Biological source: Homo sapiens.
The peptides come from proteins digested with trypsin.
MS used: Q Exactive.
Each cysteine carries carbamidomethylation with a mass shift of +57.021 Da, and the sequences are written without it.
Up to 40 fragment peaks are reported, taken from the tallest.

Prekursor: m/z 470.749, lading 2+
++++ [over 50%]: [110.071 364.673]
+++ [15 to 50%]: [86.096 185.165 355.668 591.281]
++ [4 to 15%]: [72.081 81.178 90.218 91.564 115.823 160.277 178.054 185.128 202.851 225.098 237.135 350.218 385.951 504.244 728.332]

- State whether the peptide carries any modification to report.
  Reportable modification: yes; a heavy SILAC label on R8.

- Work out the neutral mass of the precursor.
  It is 939.483 Da, since (m/z − 1.00728) × 2 gives that value.

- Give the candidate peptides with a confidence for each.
  - IVHSSMTR(+10), 98%

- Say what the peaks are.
  72.081,imm. V
86.096,imm. L/I
110.071,imm. H
185.128,y1
185.165,a2
225.098,int(HS)
237.135,int(VH)
350.218,b3
355.668,y6-18^2
364.673,y6^2
504.244,y4
591.281,y5
728.332,y6